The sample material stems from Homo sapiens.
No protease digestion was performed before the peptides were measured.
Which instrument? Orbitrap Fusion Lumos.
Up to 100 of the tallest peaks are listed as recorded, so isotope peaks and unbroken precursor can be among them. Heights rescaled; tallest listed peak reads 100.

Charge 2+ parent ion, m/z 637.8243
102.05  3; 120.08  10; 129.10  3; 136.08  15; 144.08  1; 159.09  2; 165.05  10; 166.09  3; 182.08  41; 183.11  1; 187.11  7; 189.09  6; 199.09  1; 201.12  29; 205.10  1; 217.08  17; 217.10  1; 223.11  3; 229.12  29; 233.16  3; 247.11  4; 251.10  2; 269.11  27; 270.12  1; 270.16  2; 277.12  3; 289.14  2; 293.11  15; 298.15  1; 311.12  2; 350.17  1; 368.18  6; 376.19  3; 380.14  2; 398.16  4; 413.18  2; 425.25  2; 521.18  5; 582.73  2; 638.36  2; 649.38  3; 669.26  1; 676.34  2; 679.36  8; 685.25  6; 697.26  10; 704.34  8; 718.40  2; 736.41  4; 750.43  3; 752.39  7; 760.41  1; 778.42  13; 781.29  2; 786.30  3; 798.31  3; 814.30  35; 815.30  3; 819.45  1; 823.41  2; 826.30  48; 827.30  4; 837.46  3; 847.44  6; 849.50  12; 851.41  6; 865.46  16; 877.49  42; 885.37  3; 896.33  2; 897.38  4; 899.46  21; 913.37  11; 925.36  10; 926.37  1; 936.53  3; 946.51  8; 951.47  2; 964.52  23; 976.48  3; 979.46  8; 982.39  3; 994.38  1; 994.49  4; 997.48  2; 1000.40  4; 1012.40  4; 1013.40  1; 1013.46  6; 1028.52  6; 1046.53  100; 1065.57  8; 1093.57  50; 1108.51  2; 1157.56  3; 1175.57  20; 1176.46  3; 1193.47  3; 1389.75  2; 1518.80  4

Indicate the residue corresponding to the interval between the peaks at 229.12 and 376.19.
The spacing of 147.07 matches phenylalanine (F), whose residue mass is 147.07.

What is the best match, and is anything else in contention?
VEFFRVVSEY - near certain

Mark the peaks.
immonium E at 102.05 | immonium F at 120.08 | immonium Y at 136.08 | y1 at 182.08 | int(VS) at 187.11 | int(SE-CO) at 189.09 | a2 at 201.12 | int(SE) at 217.08 | b2 at 229.12 | int(EF) at 277.12 | y2-H2O at 293.11 | y2 at 311.12 | b3 at 376.19 | y3-H2O at 380.14 | y3 at 398.16 | b5 at 679.36 | a6 at 750.43 | y6 at 752.39 | b6-H2O at 760.41 | b6 at 778.42 | a7 at 849.50 | b7 at 877.49 | y7 at 899.46 | a8 at 936.53 | b8-H2O at 946.51 | b8 at 964.52 | y8-H2O at 1028.52 | y8 at 1046.53 | a9 at 1065.57 | b9 at 1093.57 | y9-H2O at 1157.56 | y9 at 1175.57